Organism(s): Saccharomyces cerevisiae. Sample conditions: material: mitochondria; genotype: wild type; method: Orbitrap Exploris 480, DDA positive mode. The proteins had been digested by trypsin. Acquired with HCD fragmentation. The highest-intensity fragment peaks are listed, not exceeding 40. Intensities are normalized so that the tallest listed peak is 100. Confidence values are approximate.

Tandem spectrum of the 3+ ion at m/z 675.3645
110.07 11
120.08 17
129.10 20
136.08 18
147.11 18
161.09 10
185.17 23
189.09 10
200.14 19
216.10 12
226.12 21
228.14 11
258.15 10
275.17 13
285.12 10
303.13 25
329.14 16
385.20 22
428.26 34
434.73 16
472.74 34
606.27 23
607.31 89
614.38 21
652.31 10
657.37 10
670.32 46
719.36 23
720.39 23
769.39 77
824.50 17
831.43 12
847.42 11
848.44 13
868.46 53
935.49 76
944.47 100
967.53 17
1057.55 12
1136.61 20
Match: THTSTAAVVVLPQIGDESAK
Estimated confidence: 90%
Modifications: none
Monoisotopic mass: 2023.0586 Da
Matched intensity: 54%
Bonds covered: 9 of 19
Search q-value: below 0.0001
From protein: Peptide chain release factor 1, mitochondrial (MRF1, P30775)
Species: Saccharomyces cerevisiae
Interpreted peaks: y9 at 944.47 | b8 at 769.39 | b9 at 868.46 | b7 at 670.32 | y9++ at 472.74 | y7 at 719.36 | y6 at 606.27 | b8++ at 385.20 | PQ internal at 226.12 | y1-H2O at 129.10 | y2-H2O at 200.14 | y1 at 147.11 | b10 at 967.53 | b9++ at 434.73 | y10 at 1057.55 | imm. H at 110.07 | y8 at 847.42 | TS-CO internal at 161.09 | b7-H2O at 652.31 | TS internal at 189.09